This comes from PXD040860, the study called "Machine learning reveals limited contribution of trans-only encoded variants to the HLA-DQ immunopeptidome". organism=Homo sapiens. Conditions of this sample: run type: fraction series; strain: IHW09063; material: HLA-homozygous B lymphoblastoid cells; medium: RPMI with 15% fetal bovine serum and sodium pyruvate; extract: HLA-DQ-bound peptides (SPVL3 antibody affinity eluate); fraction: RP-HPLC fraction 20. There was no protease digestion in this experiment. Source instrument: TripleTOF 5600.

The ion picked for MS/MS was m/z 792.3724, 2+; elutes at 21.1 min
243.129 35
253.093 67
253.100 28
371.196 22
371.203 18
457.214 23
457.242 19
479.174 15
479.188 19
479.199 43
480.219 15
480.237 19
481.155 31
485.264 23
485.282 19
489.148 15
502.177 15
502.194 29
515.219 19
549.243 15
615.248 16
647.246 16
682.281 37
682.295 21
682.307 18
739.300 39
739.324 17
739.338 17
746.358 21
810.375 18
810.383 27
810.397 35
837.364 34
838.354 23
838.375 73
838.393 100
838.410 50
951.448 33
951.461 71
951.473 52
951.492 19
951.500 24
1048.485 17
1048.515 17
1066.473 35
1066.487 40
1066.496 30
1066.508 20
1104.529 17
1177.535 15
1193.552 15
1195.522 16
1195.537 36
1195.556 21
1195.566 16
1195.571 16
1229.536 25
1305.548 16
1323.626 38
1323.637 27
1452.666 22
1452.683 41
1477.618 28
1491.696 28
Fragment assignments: 838.375 = b8; 253.093 = b2; 739.300 = b7; 682.281 = b6; 243.129 = y2-H2O; 1066.473 = b10; 951.448 = b9; 371.196 = y3-H2O; 746.358 = y6; 810.375 = a8; 1104.529 = y10; 1048.485 = b10-H2O; 615.248 = y5-H2O; 1305.548 = b12-H2O; 1195.522 = b11; 502.177 = internal DEQE; 549.243 = b5-H2O; 1177.535 = b11-H2O; 480.219 = b4
Top candidate: HDINSDGVLDEQEL, 99%
Modified residues: none
Calculated mass: 1582.7111 Da
Intensity explained: 29%
Cleavages seen: 8 of 13
Protein: Nucleobindin-1 (NUCB1, Q02818)
Residues: 252-265
Neutral mass: 1582.730 Da